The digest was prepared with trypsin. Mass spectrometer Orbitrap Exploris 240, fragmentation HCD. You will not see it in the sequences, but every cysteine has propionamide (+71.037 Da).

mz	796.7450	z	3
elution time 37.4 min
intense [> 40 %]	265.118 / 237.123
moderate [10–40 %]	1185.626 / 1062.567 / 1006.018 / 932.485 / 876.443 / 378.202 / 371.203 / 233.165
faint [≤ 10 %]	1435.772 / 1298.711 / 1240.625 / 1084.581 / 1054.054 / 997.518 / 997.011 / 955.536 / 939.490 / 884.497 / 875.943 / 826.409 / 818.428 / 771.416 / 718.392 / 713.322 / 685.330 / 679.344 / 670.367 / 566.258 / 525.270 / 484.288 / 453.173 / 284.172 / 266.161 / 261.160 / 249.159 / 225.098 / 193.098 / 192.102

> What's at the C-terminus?
Lysine, symbol K.

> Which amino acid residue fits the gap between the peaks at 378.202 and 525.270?
Here the gap is 147.068, a match for phenylalanine (F) with its residue mass of 147.068.

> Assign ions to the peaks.
y2 +HK 284.172 | y3 +S 371.203 | y4 +L 484.288 | y5 +W 670.367 | y6 +T 771.416 | y7 +L 884.497 | y8 +A 955.536 | y9 +E 1084.581 | y10 +T 1185.626 | y11 +I 1298.711 | y12 +H 1435.772 | y12²⁺ 718.392 | y14²⁺ +EA 818.428 | y15²⁺ +D 875.943 | y16²⁺ +I 932.485 | y17²⁺ +F 1006.018 | y18²⁺ +I 1062.567 | b2 +TY 265.118 | b3 +I 378.202 | b4 +F 525.270 | y2-H2O 266.161 | y17-H2O²⁺ 997.011 | y18-NH3²⁺ 1054.054 | a2 237.123 | int(SH) 225.098 | int(IF-CO) 233.165 | int(IF) 261.160 | int(DEAH) 453.173 | y15²⁺ M+1 876.443 | y17-H2O²⁺ M+1 997.518

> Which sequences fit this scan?
TYIFIDEAHITEALTWLSHK
Conf.: secure